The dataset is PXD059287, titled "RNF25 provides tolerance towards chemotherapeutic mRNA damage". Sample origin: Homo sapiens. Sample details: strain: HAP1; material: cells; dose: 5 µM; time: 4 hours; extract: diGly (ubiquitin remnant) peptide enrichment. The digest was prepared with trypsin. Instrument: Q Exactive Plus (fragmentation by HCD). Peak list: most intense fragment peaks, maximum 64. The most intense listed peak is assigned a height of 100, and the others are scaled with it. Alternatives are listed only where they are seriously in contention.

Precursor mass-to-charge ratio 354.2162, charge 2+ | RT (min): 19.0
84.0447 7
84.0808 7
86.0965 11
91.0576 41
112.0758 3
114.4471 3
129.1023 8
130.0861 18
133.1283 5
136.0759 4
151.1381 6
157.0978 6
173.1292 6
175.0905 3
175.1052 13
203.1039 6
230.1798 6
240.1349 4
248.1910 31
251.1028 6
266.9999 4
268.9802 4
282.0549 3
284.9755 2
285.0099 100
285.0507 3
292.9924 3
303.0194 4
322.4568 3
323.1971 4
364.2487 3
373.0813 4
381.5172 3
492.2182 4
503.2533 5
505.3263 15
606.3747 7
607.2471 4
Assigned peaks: y1 +K[+4.0251] (151.1381); y2 +P (248.1910); y5 +GSL (505.3263); y6 +T (606.3747); b2 +TT (203.1039); y1-H2O (133.1283); y2-H2O (230.1798); a2 (175.1052); L/I immonium (86.0965)
Hits:
* TTGSLPK[+4.0251] (prob. 0.98)
Elemental formula: C30H50[2H]4N8O11 | Calculated mass: 706.4163 Da | Precursor mass error: +2.2 ppm | Matched intensity: 27% | Backbone bonds with an ion: 4 of 6 | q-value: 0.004 | Protein: Deoxynucleotidyltransferase terminal-interacting protein 2 (DNTTIP2, Q5QJE6) | Residues: 71-77 | Order not fixed by the main ion series: G3-L5